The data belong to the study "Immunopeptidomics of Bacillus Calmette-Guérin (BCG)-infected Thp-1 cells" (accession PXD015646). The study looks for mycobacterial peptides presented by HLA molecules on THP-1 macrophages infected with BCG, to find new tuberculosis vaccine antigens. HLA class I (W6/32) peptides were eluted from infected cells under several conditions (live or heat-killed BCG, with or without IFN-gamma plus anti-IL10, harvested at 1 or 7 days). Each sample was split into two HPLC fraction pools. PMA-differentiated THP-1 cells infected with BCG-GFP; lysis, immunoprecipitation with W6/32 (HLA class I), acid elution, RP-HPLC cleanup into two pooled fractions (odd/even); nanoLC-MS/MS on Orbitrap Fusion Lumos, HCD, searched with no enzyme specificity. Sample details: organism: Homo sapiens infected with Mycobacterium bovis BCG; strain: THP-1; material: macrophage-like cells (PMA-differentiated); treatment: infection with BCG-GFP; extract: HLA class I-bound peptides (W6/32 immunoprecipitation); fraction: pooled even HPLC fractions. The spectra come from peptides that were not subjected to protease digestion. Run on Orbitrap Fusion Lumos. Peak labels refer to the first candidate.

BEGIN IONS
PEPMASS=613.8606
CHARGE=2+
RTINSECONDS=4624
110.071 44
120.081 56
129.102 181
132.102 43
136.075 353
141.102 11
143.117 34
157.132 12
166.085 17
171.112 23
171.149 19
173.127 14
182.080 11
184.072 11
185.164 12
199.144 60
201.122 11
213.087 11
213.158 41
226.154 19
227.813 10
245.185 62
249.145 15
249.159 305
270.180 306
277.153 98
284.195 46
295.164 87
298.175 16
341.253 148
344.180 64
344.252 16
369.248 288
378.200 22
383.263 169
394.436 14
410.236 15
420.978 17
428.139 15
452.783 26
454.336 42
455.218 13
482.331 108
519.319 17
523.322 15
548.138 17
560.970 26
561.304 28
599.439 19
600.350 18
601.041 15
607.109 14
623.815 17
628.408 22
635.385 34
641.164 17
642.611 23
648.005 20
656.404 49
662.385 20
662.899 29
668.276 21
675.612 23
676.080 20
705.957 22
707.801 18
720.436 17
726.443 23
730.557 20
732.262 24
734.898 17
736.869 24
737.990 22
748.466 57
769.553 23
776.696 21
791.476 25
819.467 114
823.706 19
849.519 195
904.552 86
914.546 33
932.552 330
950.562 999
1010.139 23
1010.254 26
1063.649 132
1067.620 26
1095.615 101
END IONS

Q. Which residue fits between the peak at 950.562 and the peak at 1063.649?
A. The peaks are 113.087 apart, matching leucine or isoleucine (L/I) with residue mass 113.084.

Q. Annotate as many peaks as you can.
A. 132.102 [y(1)], 136.075 [Y immonium], 249.159 [a(2)], 277.153 [b(2)], 295.164 [y(2)], 378.200 [b(3)], 410.236 [b(7)^2+], 523.322 [y(9)-H2O^2+], 635.385 [y(5)], 748.466 [y(6)], 791.476 [a(7)], 819.467 [b(7)], 849.519 [y(7)], 904.552 [a(8)], 914.546 [b(8)-H2O], 932.552 [b(8)], 950.562 [y(8)], 1063.649 [y(9)], 1067.620 [a(9)], 1095.615 [b(9)]

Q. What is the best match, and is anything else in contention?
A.
  YLTTLRALYL | 0.99

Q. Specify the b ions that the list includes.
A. b2, b3, b7, b8 and b9.

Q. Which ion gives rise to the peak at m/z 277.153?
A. m/z: 277.153 | Ion: b(2) | Description: the first 2 residues (YL), charge 1+